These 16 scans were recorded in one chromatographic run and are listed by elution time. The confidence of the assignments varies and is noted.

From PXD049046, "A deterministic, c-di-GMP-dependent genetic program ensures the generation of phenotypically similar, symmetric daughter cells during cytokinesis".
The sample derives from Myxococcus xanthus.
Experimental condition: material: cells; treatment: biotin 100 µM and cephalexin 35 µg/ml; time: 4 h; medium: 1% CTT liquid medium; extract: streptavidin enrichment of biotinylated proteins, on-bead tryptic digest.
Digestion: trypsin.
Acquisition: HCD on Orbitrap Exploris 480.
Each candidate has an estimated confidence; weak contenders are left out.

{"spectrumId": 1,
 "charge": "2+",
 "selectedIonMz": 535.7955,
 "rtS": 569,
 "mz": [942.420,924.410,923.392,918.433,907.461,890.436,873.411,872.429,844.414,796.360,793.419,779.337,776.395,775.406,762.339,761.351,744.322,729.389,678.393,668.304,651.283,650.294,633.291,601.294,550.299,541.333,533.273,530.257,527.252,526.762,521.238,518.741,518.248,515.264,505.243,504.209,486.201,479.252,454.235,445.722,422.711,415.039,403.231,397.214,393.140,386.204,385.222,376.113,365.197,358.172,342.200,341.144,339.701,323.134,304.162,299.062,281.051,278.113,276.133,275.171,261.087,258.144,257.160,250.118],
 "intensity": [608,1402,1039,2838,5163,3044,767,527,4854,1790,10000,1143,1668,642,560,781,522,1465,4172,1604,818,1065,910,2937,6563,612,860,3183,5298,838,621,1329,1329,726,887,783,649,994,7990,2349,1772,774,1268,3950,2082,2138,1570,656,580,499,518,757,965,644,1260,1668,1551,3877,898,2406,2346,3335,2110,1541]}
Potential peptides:
- LIDKAPEER (prob. 0.90)
Intensity explained: 15%
Fragment ions: 844.414 y7; 530.257 y4; 601.294 y5; 422.711 y7++; 729.389 y6; 304.162 y2; 479.252 y8++; 541.333 b5; 365.197 y6++; 342.200 b3

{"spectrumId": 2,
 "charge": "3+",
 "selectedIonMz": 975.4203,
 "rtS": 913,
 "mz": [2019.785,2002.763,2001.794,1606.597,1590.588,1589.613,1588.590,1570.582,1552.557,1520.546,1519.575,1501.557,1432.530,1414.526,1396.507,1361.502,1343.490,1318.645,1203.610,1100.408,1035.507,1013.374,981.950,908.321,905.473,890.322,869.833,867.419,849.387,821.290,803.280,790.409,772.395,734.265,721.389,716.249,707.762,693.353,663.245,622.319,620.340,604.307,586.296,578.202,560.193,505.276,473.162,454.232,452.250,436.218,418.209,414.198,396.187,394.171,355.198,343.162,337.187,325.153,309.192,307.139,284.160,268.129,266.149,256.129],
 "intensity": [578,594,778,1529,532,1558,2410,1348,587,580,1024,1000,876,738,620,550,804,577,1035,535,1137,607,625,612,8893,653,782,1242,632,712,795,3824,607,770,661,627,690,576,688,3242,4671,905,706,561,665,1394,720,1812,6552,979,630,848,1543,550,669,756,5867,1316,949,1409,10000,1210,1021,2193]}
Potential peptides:
- DGGSSSSSSSSSSSSSASSPASSAPSTPAPAPAP (prob. 0.90)
Intensity explained: 69%
Species: Myxococcus xanthus
Fragment ions: 284.160 y3; 905.473 y10; 452.250 y5; 337.187 y4-H2O; 620.340 y7; 790.409 y9-H2O; 1588.590 b19-H2O; 256.129 SPA internal; 454.232 PSTPA internal; 1606.597 b19; 505.276 PAPAPA internal; 1203.610 y14-H2O; 1519.575 b18; 266.149 y3-H2O; 1501.557 b18-H2O; 1432.530 b17; 414.198 PASSA internal; 1343.490 b16-H2O; 2001.794 b24-H2O; 734.265 b9-H2O; 343.162 ASSP internal; 1414.526 b17-H2O; 473.162 b6-H2O; 821.290 b10-H2O; 355.198 y4; 560.193 b7-H2O; 721.389 y8; 908.321 b11-H2O; 1013.374 b12; 2019.785 b24; 578.202 b7; 1361.502 b16; 1100.408 b13

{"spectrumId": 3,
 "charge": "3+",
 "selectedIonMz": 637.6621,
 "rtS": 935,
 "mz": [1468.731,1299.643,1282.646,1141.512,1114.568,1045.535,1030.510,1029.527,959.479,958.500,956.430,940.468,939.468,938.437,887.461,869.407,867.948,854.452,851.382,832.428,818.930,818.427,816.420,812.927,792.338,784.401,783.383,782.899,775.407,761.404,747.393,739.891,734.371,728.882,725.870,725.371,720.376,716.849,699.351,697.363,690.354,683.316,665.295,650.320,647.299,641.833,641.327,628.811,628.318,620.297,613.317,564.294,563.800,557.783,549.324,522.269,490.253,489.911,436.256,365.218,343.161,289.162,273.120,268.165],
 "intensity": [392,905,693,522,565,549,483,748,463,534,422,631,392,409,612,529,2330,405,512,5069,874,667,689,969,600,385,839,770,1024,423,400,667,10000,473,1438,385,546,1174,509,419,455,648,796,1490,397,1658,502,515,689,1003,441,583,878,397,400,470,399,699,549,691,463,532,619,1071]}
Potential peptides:
- GQGPETTIVHHAAPAPVAAS (prob. 0.85)
Intensity explained: 44%
Fragment ions: 734.371 b15++; 832.428 b17++; 867.948 b18++; 650.320 b13++; 268.165 APV internal; 1299.643 b13; 782.899 b16++; 365.218 PAPV internal; 564.294 y12++; 436.256 PAPVA internal; 641.327 b13-H2O++; 854.452 y18-H2O++; 725.371 b15-H2O++

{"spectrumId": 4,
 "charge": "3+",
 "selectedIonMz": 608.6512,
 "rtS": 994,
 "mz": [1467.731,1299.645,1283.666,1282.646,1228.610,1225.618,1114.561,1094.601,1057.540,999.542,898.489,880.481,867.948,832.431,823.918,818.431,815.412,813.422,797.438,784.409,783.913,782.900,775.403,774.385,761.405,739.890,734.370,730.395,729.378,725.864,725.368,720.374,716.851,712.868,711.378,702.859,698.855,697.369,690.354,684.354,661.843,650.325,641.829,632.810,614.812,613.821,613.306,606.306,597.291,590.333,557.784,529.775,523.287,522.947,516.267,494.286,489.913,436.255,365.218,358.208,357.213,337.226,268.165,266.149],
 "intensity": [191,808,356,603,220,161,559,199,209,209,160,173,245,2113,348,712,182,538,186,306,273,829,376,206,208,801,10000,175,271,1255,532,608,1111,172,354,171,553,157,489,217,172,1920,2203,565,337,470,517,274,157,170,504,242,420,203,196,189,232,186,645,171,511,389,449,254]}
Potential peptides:
- GQGPETTIVHHAAPAPVAA (prob. 0.90)
Intensity explained: 56%
Fragment ions: 734.370 b15++; 832.431 b17++; 650.325 b13++; 725.864 b15-NH3++; 782.900 b16++; 1299.645 b13; 365.218 PAPV internal; 698.855 b14++; 725.368 b15-H2O++; 357.213 y4; 268.165 APV internal; 823.918 b17-NH3++; 614.812 b12++; 266.149 PAP internal; 867.948 b18++; 1228.610 b12; 774.385 b16-NH3++; 1467.731 b15; 436.255 PAPVA internal

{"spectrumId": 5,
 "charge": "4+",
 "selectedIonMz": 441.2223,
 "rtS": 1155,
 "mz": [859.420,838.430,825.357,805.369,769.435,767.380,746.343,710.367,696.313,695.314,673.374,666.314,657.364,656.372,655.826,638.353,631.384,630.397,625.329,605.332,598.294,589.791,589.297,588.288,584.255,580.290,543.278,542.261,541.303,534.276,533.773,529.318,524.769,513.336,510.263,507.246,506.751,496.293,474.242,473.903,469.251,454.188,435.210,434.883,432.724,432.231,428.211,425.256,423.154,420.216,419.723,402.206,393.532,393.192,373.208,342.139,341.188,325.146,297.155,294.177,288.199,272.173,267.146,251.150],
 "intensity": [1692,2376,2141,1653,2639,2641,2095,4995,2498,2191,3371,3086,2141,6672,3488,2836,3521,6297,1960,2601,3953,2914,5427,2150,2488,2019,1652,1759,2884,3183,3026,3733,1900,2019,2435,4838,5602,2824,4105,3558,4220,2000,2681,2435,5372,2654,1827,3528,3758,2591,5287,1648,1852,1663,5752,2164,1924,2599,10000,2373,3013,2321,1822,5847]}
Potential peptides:
- EGGVE[-18.0106]IEEVAEKHPEK (prob. 0.30)
- EGGVEIEE[-18.0106]VAEKHPEK (prob. 0.30)
- EGGVEIE[-18.0106]EVAEKHPEK (prob. 0.15)
- E[-18.0106]GGVEIEEVAEKHPEK (prob. 0.10)
The peaks do not settle the modification site.
Species: Myxococcus xanthus
Fragment ions under the best match: 373.208 y3; 589.297 y10-H2O++; 419.723 y7++; 469.251 y8++; 474.242 y12+++ 13C; 598.294 y10++; 473.903 y12+++; 534.276 y9++ 13C; 533.773 y9++; 589.791 y10-NH3++; 638.353 y5; 325.146 b4-H2O; 696.313 b7; 510.263 y4; 838.430 y7; 825.357 b8; 454.188 b5; 524.769 y9-H2O++

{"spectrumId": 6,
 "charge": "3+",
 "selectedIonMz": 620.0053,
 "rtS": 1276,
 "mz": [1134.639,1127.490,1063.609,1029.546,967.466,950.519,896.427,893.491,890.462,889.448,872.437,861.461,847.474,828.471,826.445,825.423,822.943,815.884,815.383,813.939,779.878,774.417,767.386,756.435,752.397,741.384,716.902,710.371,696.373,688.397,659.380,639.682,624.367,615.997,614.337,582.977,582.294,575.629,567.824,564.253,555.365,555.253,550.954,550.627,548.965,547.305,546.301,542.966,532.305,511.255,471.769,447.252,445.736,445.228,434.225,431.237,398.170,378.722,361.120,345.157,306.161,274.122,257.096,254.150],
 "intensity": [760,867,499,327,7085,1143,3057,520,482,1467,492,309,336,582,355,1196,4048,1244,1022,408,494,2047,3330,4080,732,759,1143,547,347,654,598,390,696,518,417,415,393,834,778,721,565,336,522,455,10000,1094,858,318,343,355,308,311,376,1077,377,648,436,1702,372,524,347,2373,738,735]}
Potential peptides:
- VNPN[+0.9840]GGAIALGHPLGVSGAR (prob. 0.90)
Intensity explained: 45%
Fragment ions: 548.965 y18+++; 756.435 y8; 822.943 y18++; 774.417 y17++; 378.722 y8++; 716.902 y16++; 950.519 y10; 546.301 y6; 567.824 y12++; 1134.639 y12; 624.367 y13++; 688.397 y15++; 659.380 y7; 893.491 y9; 1063.609 y11; 890.462 b10-H2O; 398.170 PN[+0.9840]GGA internal; 614.337 precursor-NH3+++; 813.939 y18-H2O++; 511.255 PN[+0.9840]GGAI internal; 532.305 y11++; 447.252 y9++

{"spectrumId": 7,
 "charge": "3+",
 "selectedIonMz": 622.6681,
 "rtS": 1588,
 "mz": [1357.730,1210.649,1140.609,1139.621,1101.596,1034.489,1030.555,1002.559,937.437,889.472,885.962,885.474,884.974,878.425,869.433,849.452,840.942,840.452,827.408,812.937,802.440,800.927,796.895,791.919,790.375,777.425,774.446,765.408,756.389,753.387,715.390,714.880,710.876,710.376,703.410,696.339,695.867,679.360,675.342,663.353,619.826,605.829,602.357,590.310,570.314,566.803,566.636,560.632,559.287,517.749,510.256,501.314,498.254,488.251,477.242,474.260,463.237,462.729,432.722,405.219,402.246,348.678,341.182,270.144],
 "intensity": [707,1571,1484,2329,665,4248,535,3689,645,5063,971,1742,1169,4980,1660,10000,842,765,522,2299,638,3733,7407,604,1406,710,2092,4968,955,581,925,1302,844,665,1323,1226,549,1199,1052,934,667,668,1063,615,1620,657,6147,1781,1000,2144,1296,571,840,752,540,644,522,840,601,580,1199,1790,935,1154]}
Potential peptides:
- PAPATAFAHLDATTVLNR (prob. 0.99)
Intensity explained: 55%
Species: Myxococcus xanthus
Fragment ions: 849.452 y16++; 566.636 y16+++; 889.472 y8; 765.408 y14++; 800.927 y15++; 1002.559 y9; 1139.621 y10; 774.446 y7; 885.474 y17++ 13C; 570.314 y10++; 1210.649 y11; 703.410 y6; 714.880 y13++; 402.246 y3; 679.360 y12++; 884.974 y17++; 270.144 PAT internal; 602.357 y5; 559.287 PATAFA internal; 341.182 APAT internal; 840.942 y16-NH3++; 840.452 y16-H2O++; 488.251 PATAF internal; 1357.730 y12; 605.829 y11++; 791.919 y15-H2O++; 432.722 b9++; 501.314 y4

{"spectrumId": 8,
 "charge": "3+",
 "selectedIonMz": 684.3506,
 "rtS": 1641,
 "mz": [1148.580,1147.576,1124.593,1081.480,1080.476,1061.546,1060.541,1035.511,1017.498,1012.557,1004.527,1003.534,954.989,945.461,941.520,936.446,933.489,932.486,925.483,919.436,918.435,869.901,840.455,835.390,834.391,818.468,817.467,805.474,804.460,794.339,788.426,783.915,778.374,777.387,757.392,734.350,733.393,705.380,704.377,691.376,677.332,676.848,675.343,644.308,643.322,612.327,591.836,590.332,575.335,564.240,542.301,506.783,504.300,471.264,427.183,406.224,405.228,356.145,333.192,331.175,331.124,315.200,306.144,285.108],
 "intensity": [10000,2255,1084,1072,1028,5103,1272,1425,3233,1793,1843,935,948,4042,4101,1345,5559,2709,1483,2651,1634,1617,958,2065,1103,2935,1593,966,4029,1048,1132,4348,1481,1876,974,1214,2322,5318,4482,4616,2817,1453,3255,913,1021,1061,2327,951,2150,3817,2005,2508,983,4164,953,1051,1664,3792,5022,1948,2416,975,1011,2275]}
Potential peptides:
- AADNLTLEVAQHLGENTVR (prob. 0.90)
Intensity explained: 14%
Species: Myxococcus xanthus
Fragment ions: 783.915 y14++; 471.264 y4-H2O; 675.343 y6; 733.393 y13++; 925.483 y8; 676.848 y12++; 788.426 y7; 612.327 y11++; 840.455 y15++; 954.989 y17++

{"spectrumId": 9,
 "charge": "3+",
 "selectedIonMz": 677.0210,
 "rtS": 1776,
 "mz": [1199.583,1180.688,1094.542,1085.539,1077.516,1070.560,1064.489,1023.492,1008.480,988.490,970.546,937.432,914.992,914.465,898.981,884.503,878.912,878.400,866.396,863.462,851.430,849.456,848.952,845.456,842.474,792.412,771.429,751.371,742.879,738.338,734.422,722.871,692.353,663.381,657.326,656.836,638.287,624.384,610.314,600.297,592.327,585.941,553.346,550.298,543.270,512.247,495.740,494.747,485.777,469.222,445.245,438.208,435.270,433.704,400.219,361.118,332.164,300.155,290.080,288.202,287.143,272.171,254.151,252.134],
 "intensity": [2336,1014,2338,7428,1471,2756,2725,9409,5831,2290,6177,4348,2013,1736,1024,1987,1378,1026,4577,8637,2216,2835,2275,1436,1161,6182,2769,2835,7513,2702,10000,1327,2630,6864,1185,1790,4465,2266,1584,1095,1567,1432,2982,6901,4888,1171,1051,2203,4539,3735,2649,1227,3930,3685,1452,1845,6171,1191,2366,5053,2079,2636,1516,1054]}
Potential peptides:
- SLMLVTALNPHIGYDNAAK picked at isotope +1 (prob. 0.90)
Intensity explained: 30%
Species: Myxococcus xanthus
Fragment ions: 742.879 y14++; 1085.539 y10; 792.412 y15++; 332.164 b3; 543.270 y10++; 849.456 y16++ 13C; 738.338 y7; 445.245 b4; 692.353 y13++; 1199.583 y11; 988.490 y9; 848.952 y16++; 851.430 y8; 494.747 y9++; 656.836 y12++; 914.465 y17++; 400.219 TALN internal; 600.297 y11++

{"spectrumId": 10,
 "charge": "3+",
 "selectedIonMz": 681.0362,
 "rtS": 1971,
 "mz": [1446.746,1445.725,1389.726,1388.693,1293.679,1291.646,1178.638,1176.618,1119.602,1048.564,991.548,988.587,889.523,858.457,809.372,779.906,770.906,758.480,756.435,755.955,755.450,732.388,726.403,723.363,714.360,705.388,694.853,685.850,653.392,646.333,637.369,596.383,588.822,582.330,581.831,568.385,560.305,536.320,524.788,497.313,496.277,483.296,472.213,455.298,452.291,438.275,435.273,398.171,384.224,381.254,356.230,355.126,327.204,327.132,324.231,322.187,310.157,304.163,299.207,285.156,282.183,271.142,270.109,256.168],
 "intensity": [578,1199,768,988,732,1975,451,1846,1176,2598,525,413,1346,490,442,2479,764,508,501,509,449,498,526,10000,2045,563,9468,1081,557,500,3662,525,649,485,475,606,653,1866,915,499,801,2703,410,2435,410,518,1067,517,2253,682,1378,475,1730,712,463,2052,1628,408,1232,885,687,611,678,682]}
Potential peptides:
- GGIVGVIGPN[+0.9840]GAGK[+226.0776]TTLFR (prob. 0.90)
Intensity explained: 79%
Fragment ions: 723.363 y12++; 694.853 y11++; 637.369 y5; 483.296 b6; 1048.564 y7; 779.906 y13++; 455.298 a6; 384.224 b5; 322.187 y2; 714.360 y12-H2O++; 1291.646 y10; 536.320 y4; 1176.618 y9; 327.204 b4; 356.230 a5; 299.207 a4; 1445.725 y12; 1119.602 y8; 685.850 y11-H2O++; 435.273 y3; 1388.693 y11; 524.788 y7++; 496.277 y6++; 770.906 y13-H2O++; 327.132 GPN[+0.9840]G internal; 256.168 VGV internal; 270.109 GPN[+0.9840] internal; 560.305 y8++; 588.822 y9++; 568.385 a7; 653.392 b8; 596.383 b7; 991.548 y6; 398.171 PN[+0.9840]GAG internal; 646.333 y10++

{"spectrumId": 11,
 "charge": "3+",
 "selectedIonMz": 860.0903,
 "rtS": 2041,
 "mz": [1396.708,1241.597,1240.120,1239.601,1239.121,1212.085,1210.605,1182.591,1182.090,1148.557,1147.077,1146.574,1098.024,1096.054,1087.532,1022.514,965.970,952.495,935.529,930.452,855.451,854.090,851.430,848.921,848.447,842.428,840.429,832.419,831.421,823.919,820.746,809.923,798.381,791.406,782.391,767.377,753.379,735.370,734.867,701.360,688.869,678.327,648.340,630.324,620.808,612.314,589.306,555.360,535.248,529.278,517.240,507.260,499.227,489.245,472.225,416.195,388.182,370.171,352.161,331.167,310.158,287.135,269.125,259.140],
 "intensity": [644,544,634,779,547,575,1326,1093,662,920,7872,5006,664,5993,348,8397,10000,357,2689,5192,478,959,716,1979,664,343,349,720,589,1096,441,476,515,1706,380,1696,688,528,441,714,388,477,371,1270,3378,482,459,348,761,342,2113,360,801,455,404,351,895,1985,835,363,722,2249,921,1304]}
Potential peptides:
- TGGATFLAYDLIDK[+226.0776]APEERER (prob. 0.85)
Intensity explained: 77%
Fragment ions: 965.970 y14++; 1022.514 y15++; 1147.077 y17++ 13C; 1096.054 y16++; 930.452 y13++; 1146.574 y17++; 620.808 y8++; 287.135 b4; 517.240 b6-H2O; 370.171 b5-H2O; 848.921 y12++; 791.406 y11++; 1210.605 y19++; 259.140 a4; 630.324 b7-H2O; 1182.591 y18++ 13C; 854.090 precursor-H2O+++; 269.125 b4-H2O; 388.182 b5; 535.248 b6; 701.360 b8-H2O; 1182.090 y18++; 1239.121 y20++; 735.370 y10++ 13C; 798.381 y6-NH3; 678.327 y9++; 589.306 y4; 734.867 y10++; 782.391 y11-H2O++; 648.340 b7; 507.260 a6; 1087.532 y16-NH3++

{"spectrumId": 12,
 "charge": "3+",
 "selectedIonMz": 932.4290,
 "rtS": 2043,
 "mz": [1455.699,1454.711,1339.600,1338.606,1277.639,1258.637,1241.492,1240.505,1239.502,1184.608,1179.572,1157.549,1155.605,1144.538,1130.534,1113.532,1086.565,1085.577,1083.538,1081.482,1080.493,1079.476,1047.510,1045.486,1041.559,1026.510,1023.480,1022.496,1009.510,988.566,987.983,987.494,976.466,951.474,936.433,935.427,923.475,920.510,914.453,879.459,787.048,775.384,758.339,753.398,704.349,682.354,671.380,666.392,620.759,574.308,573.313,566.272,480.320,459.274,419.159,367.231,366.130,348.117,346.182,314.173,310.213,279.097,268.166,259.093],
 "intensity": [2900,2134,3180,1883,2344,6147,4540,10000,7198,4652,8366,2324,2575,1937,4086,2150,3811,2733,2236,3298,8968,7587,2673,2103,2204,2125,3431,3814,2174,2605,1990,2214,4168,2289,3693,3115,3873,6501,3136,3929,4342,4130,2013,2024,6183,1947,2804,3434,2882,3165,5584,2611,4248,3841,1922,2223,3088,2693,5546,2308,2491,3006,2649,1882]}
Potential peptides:
- VAPVIWDAAC[+57.0215]LEEVC[+57.0215]GSC[+57.0215]AMNINGR picked at isotope +3 (prob. 0.99)
Intensity explained: 35%
Species: Myxococcus xanthus
Fragment ions: 1240.505 y11 13C; 1079.476 y10; 1239.502 y11; 704.349 y6; 573.313 y5; 346.182 y3; 480.320 b5; 775.384 y7; 459.274 y4; 936.433 y8 13C; 666.392 b6; 935.427 y8; 268.166 b3; 310.213 PVI internal; 1083.538 b10; 367.231 b4; 1454.711 b13; 682.354 PVIWDA internal; 1338.606 y24-NH3++

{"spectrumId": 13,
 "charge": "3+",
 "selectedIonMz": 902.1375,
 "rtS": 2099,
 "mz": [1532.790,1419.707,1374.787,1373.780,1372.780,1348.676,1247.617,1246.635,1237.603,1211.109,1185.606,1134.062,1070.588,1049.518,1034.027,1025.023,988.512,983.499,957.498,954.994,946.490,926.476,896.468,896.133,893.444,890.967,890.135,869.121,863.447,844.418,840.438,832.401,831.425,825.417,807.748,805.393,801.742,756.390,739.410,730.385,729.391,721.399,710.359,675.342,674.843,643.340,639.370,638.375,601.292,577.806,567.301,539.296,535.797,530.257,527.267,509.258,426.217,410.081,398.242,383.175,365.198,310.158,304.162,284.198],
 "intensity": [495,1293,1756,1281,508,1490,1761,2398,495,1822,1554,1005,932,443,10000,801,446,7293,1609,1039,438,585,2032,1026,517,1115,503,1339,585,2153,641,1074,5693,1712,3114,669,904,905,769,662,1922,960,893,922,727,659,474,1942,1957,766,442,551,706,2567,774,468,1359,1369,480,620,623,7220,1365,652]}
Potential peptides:
- VLAK[+226.0776]TGGATFLAYDLIDKAPEER (prob. 0.90)
Intensity explained: 70%
Fragment ions: 1034.027 y19++; 983.499 y18++; 831.425 y14-H2O++; 530.257 y4; 1246.635 y21++; 844.418 y7; 896.468 precursor-NH3+++; 601.292 y5; 638.375 b4; 729.391 y6; 1211.109 y20++; 957.498 y8; 1185.606 y10; 1348.676 y11; 304.162 y2; 426.217 AK[+226.0776] internal; 869.121 y22+++; 1419.707 y12; 890.967 y15++; 954.994 y17++; 896.133 precursor-H2O+++; 721.399 b5-H2O; 1070.588 y9; 675.342 y11++ 13C; 710.359 y12++; 1025.023 y19-H2O++; 527.267 AK[+226.0776]T internal; 739.410 b5; 577.806 b10-H2O++; 674.843 y11++; 535.797 y9++; 643.340 b11++; 284.198 b3; 840.438 y14++; 365.198 y6++; 926.476 y16++; 1532.790 y13; 1237.603 y21-H2O++; 988.512 b17++; 946.490 y17-NH3++

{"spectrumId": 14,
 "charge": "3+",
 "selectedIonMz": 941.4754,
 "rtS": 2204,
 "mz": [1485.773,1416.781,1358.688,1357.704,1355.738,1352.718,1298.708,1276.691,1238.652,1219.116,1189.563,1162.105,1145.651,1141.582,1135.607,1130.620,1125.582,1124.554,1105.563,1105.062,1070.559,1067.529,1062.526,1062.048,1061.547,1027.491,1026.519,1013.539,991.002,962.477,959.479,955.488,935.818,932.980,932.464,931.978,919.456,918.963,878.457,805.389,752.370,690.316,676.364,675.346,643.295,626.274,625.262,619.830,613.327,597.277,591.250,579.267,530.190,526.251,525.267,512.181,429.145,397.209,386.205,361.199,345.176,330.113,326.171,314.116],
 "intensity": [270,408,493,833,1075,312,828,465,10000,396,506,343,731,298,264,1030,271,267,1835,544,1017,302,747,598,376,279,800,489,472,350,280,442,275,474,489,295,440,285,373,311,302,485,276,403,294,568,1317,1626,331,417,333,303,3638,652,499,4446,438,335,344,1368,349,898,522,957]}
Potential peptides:
- VTNANLSAAADN[+0.9840]LTLEVAQHLGENTVR (prob. 0.55)
- VTNANLSAAADNLTLEVAQ[+0.9840]HLGENTVR (prob. 0.15)
- VTNANLSAAADNLTLEVAQHLGEN[+0.9840]TVR (prob. 0.05)
The peaks do not settle the modification site.
Fragment ions under the best match: 1105.563 y21++; 1026.519 y19++; 1062.048 y20++; 991.002 y18++; 955.488 y17++; 675.346 y6; 1219.116 y23++; 386.205 b4; 1162.105 y22++; 613.327 b6; 1352.718 y12; 935.818 precursor-NH3+++

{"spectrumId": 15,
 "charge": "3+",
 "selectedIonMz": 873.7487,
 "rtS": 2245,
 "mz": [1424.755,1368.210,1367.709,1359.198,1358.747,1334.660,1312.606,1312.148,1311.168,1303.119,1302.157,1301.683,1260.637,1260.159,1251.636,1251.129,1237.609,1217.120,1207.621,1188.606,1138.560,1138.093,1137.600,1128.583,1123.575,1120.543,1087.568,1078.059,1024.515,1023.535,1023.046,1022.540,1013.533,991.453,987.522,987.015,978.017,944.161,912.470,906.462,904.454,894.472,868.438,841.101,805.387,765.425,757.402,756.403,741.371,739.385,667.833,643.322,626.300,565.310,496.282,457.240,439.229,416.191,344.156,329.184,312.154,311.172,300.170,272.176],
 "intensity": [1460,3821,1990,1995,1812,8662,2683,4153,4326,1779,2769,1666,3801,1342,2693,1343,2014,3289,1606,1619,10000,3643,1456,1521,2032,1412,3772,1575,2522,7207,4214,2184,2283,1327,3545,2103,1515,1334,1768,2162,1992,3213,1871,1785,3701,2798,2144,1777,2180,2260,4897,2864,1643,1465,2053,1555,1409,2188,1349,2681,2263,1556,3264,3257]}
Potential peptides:
- MAPEYGATIGFFPVDEESLNYLR (prob. 0.90)
Intensity explained: 17%
Fragment ions: 1334.660 y11; 667.833 y11++; 894.472 y7; 765.425 y6; 741.371 y12++; 1237.609 y10; 565.310 y4; 439.229 y7-NH3++; 991.453 b10

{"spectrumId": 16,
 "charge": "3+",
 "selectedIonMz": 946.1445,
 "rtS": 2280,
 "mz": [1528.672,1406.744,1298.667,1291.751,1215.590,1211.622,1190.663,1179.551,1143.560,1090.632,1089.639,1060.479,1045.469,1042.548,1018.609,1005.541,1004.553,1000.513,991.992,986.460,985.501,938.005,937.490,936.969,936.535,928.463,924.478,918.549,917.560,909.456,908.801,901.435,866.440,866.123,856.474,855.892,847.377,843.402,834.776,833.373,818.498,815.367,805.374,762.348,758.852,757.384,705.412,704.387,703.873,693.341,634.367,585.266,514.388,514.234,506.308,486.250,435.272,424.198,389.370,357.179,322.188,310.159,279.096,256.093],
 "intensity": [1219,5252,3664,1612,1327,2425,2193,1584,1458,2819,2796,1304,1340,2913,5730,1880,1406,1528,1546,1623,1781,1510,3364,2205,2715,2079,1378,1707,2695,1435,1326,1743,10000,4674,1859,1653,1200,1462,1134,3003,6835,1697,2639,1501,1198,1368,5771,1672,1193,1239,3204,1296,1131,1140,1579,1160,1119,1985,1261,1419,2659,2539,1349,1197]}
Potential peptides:
- EVASK[+226.0776]TSDVAGDGTTTATVLAQAIFR picked at isotope +1 (prob. 0.40)
Fragment ions: 818.498 y7; 705.412 y6; 1018.609 y9; 634.367 y5; 1090.632 y10 13C; 1089.639 y10; 917.560 y8; 322.188 y2; 1291.751 y12; 506.308 y4; 514.234 b8-NH3++; 435.272 y3